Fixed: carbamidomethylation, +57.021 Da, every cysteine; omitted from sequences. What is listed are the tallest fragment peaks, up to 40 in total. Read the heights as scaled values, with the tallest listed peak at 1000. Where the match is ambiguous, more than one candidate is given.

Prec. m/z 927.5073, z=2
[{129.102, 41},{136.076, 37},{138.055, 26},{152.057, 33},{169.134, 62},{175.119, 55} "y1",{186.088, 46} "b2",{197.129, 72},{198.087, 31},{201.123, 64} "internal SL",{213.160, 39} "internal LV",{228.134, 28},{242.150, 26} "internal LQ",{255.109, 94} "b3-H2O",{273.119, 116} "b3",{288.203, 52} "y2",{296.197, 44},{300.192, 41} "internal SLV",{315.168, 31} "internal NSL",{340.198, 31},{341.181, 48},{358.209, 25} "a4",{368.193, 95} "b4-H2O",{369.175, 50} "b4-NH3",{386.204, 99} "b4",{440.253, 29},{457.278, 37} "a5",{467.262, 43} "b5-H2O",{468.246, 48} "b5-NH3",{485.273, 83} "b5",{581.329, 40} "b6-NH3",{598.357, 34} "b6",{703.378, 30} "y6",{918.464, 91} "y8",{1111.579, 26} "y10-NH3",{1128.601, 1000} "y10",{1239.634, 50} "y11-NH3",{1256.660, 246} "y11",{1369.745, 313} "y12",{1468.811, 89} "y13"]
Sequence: ANSLVLQPISQSQAEIR
Probability: 0.98
Not ruled out: none found
Elemental formula: C79H136N24O27
Monoisotopic mass: 1853.0007 Da
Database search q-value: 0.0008
Source protein: Putative pre-mRNA-splicing factor ATP-dependent RNA helicase DHX32 (Dhx32, Q8BZS9)
Taxon: Mus musculus
Precursor neutral mass: 1853.000 Da
Order not shown by the fragments: A1-N2, P8-I9, S10-Q11, S12-E15

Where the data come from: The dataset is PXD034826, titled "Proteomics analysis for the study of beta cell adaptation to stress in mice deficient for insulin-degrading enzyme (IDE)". organism=Mus musculus. Conditions of this sample: strain: NOD; material: pancreatic islets. Peptides were produced with trypsin as the protease. Analysis was carried out on timsTOF. Charge deconvolution was applied to those fragments whose charge was readable.